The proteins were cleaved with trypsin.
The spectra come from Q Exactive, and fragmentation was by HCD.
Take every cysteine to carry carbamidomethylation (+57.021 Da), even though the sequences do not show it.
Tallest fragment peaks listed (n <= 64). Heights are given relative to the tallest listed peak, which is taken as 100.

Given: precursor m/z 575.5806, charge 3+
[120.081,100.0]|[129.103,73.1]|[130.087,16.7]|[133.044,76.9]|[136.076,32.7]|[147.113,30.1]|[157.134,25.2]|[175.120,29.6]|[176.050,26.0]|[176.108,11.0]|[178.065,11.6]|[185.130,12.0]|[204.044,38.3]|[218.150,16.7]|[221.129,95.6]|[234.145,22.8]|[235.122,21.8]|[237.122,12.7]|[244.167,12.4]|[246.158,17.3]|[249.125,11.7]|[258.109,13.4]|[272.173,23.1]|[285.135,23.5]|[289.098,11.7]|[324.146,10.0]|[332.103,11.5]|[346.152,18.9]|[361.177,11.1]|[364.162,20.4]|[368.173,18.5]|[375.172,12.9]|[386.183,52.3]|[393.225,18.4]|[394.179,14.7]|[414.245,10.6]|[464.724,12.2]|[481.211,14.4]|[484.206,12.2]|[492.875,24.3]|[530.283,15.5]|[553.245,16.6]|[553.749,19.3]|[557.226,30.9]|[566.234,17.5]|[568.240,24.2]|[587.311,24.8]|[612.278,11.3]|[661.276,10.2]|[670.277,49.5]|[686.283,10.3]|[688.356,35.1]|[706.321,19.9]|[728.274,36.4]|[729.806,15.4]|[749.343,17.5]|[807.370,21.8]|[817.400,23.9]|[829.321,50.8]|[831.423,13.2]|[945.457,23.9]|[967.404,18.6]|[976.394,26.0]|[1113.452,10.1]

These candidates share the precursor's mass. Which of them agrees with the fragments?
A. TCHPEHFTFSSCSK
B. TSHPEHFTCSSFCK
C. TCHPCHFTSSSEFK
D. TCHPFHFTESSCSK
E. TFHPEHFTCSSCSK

E

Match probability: 0.99
Annotation:
ion	m/z
imm. F	120.081
y1-H2O	129.103
y1-NH3	130.087
imm. C(cam)	133.044
y1	147.113
a2	221.129
y2	234.145
int HP	235.122
b2	249.125
int FH	285.135
int HPE-H2O	346.152
int HPE	364.162
b3-H2O	368.173
b6++	375.172
b3	386.183
y3	394.179
y4	481.211
y12+++	492.875
y9++	557.226
y5	568.240
b5	612.278
y11-H2O++	661.276
y11++	670.277
y6	728.274
y12-H2O++	729.806
b6	749.343
y7	829.321
y8	976.394
y9	1113.452